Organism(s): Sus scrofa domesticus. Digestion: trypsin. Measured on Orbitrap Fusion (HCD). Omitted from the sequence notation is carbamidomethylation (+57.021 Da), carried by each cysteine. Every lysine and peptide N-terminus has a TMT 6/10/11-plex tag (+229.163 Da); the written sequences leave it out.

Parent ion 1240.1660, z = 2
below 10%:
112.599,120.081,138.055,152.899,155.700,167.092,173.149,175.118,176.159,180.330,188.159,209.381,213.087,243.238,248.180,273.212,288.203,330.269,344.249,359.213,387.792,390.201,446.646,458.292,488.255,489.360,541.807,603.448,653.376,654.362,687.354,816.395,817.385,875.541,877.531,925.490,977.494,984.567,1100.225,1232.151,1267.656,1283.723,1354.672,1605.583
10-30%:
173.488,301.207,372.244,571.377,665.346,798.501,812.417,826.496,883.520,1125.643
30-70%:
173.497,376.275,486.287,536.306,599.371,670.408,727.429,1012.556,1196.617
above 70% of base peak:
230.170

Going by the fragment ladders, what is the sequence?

Precursor m/z 1240.1660, charge 2+, neutral mass 2478.317 Da.

y fragments, read from the C-terminus, starting with one water and one proton (19.018):
y1 376.275: +357.257 = K(+229.16)
y2 536.306: +160.031 = C(+57.02)
y3 665.346: +129.040 = E
y4 812.417: +147.071 = F
y 1196.617: +384.200 = an unread stretch
y 1267.656: +71.039 = A
Remainder from the last y ion to MH+: 1211.67 = an unread stretch

b ladder from the N-terminus, baseline proton = 1.007:
b1 301.207: +300.200 = A with the terminal +229.16
b2 372.244: +71.037 = A
b3 486.287: +114.043 = N
b4 599.371: +113.084 = L/I
b5 670.408: +71.037 = A
b6 727.429: +57.021 = G
b7 826.496: +99.067 = V
b8 883.520: +57.024 = G
b9 1012.556: +129.036 = E
b10 1125.643: +113.087 = L/I
b12 1283.723: +158.080 = perhaps A + S, or G + T (order unknown)

Across the two ladders, b 1125.643 to the complement of y 1267.656: 87.03 = S

Together the steps give AANLAGVGELSA[384.200 Da]FECK, with each open stretch written as its mass. L stands for leucine or isoleucine, which have the same mass.

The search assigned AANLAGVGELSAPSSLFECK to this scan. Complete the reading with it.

384.200 = PSSL (calculated 384.201)
The whole peptide comes to 2478.319 Da, against 2478.317 measured.

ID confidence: 99%
Interpreted peaks: 376.275 y1 | 536.306 y2 | 665.346 y3 | 812.417 y4 | 1196.617 y8 | 1267.656 y9 | 301.207 b1 | 372.244 b2 | 486.287 b3 | 599.371 b4 | 670.408 b5 | 727.429 b6 | 826.496 b7 | 883.520 b8 | 1012.556 b9 | 1125.643 b10 | 1283.723 b12 | 653.376 b5-NH3 | 273.212 a1 | 344.249 a2 | 458.292 a3 | 571.377 a4 | 798.501 a7 | 984.567 a9 | 390.201 int LFE | 120.081 imm. F | 230.170 whole tag